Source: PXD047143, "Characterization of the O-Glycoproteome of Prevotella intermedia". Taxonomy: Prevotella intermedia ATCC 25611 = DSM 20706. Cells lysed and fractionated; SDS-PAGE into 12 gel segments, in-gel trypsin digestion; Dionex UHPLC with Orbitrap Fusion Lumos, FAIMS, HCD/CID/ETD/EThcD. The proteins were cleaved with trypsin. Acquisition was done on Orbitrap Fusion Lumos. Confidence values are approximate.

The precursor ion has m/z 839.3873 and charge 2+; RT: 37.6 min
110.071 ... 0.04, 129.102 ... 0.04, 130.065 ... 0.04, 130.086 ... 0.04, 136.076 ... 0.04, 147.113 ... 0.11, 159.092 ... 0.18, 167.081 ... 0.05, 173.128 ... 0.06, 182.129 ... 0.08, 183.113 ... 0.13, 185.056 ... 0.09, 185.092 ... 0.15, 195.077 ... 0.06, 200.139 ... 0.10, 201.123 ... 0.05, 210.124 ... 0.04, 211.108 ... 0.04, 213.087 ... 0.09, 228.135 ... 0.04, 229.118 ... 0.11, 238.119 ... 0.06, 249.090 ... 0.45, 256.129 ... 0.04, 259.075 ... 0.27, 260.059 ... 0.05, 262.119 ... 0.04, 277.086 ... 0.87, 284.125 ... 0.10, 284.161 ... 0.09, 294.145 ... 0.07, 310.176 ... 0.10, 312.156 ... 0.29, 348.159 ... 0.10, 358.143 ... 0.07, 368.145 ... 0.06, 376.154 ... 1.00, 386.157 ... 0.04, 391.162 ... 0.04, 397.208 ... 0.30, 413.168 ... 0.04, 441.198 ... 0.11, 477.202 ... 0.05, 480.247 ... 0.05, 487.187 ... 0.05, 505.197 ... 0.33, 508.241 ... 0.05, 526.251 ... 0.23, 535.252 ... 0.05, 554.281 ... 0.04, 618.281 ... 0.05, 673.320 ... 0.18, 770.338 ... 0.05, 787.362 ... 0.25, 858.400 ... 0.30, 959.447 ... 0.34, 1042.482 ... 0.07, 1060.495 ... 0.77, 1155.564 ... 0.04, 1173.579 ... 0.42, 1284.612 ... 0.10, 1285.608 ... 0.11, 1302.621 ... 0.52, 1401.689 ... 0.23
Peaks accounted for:
147.113 y1 +K
310.176 y2 +Y
397.208 y3 +S
526.251 y4 +E
673.320 y5 +F
787.362 y6 +N
858.400 y7 +A
959.447 y8 +T
1060.495 y9 +T
1173.579 y10 +I
1302.621 y11 +E
1401.689 y12 +V
277.086 b2 +M[Oxidation]E
376.154 b3 +V
505.197 b4 +E
618.281 b5 +I
129.102 y1-H2O
130.086 y1-NH3
508.241 y4-H2O
770.338 y6-NH3
1042.482 y9-H2O
1155.564 y10-H2O
1284.612 y11-H2O
213.087 b2-CH4SO
259.075 b2-H2O
312.156 b3-CH4SO
358.143 b3-H2O
441.198 b4-CH4SO
487.187 b4-H2O
554.281 b5-CH4SO
249.090 a2
348.159 a3
477.202 a4
201.123 int. EV-CO
211.108 int. EV-H2O
229.118 int. EV
262.119 int. NF
391.162 int. NFE
136.076 Y immonium
1285.608 y11-H2O 13C
Sequence: M[Oxidation]EVEITTANFESYK, probability 99%
Matched intensity: 83%; Bonds covered: 12 of 13; Protein: Thioredoxin (trxA, A0A0H5B082); Species: Prevotella intermedia; Precursor neutral mass: 1676.760 Da; Stretches of unproven order: M1-E2